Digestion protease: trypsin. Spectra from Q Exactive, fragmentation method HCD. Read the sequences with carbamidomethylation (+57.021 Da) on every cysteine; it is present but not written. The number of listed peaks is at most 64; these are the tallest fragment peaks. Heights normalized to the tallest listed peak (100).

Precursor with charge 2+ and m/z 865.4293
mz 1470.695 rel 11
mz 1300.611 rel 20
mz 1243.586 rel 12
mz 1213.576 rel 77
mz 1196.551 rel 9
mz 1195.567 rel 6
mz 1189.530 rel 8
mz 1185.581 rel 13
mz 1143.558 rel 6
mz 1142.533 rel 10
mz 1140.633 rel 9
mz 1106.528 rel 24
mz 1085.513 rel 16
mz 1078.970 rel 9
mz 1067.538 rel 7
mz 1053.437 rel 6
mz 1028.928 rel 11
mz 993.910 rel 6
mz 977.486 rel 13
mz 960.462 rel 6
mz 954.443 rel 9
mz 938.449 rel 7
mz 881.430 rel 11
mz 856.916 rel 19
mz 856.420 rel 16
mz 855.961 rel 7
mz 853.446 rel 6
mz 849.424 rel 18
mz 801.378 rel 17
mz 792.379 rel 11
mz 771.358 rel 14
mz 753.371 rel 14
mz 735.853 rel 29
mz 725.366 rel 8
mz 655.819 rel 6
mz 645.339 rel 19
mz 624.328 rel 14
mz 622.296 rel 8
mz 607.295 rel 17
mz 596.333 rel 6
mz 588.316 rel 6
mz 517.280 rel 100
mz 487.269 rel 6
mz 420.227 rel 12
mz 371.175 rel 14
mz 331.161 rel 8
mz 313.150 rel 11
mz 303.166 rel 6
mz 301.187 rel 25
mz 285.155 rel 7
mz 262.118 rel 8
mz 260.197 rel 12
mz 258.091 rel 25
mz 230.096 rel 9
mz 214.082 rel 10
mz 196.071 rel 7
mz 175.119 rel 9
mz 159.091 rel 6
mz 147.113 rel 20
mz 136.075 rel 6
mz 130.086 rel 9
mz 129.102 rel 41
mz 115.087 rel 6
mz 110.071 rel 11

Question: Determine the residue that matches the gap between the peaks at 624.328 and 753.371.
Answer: Difference 129.043, in line with glutamate (E) (residue mass 129.043).

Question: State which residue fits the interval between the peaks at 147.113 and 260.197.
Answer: The separation is 113.084, consistent with leucine or isoleucine (L/I) at residue mass 113.084.

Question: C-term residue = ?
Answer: Lysine [K].

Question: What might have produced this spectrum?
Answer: KMGLGHEQGFGAPCLK (0.99)

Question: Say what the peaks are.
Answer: y(1)+ = 147.113, y(2)+ = 260.197, y(3)+ = 420.227, y(4)+ = 517.280, y(5)+ = 588.316, y(6)+ = 645.339, y(8)+ = 849.424, y(9)+ = 977.486, y(10)+ = 1106.528, y(11)+ = 1243.586, y(11)++ = 622.296, y(12)+ = 1300.611, y(14)++ = 735.853, y(15)++ = 801.378, b(5)+ = 487.269, b(6)+ = 624.328, b(7)+ = 753.371, b(8)+ = 881.430, b(9)+ = 938.449, b(10)+ = 1085.513, b(11)+ = 1142.533, b(12)+ = 1213.576, b(12)++ = 607.295, b(13)++ = 655.819, b(15)++ = 792.379, y(1)-H2O+ = 129.102, y(1)-NH3+ = 130.086, y(9)-NH3+ = 960.462, b(12)-H2O+ = 1195.567, b(12)-NH3+ = 1196.551, a(6)+ = 596.333, a(12)+ = 1185.581, precursor-H2O++ = 856.420, precursor-NH3++ = 856.916, internal-PC-CO = 230.096, internal-PC = 258.091, internal-GFG = 262.118, internal-PCL = 371.175, imm H = 110.071

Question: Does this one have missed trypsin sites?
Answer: The chain stayed uncut after K1, which makes 1.

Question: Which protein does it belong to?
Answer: Testin (TES, Q9UGI8), residues 9 to 24.

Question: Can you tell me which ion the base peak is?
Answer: The ion at m/z 517.280 is y(4)+, corresponding to the last 4 residues (PCLK), charge 1+.